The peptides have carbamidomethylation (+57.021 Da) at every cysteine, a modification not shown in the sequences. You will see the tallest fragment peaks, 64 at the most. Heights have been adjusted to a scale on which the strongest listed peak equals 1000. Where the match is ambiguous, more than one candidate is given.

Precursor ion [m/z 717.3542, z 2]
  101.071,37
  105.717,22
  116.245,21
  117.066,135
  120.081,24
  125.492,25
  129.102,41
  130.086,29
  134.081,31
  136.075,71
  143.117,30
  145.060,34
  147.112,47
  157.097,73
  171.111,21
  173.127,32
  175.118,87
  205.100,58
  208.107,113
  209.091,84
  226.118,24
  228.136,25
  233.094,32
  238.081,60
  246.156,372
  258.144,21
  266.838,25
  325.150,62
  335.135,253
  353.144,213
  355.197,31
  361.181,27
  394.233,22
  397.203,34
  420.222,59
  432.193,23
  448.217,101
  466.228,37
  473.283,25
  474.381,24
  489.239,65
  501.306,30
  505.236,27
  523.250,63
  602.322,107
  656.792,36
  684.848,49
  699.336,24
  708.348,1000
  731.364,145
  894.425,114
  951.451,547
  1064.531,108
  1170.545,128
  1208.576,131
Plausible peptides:
1. QPGSLGYEIQDAR	99%
Chemical formula: C61H96N18O22; Theoretical neutral mass: 1432.6947 Da; Error: -0.6 ppm; Explained intensity: 74%; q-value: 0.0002; Order not fixed by the main ion series: Q1-P2, G3-S4
Ions assigned:
| m/z | ion |
|---|---|
| 101.071 | a1 |
| 117.066 | int GS-CO |
| 136.075 | imm Y |
| 143.117 | int LG-CO |
| 145.060 | int GS |
| 171.111 | int LG |
| 175.118 | y1 |
| 208.107 | b2-H2O |
| 209.091 | b2-NH3 |
| 226.118 | b2 |
| 246.156 | y2 |
| 258.144 | int GSL |
| 353.144 | b4-NH3 |
| 355.197 | int PGSL |
| 361.181 | y3 |
| 466.228 | b5-NH3 |
| 489.239 | y4 |
| 523.250 | b6-NH3 |
| 602.322 | y5 |
| 708.348 | parent-H2O++ |
| 731.364 | y6 |
| 894.425 | y7 |
| 951.451 | y8 |
| 1064.531 | y9 |
| 1170.545 | b11-H2O |
| 1208.576 | y11 |

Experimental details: organism=Marchantia polymorpha. enzyme=trypsin. Fragmentation by HCD; spectra measured on Q Exactive Plus.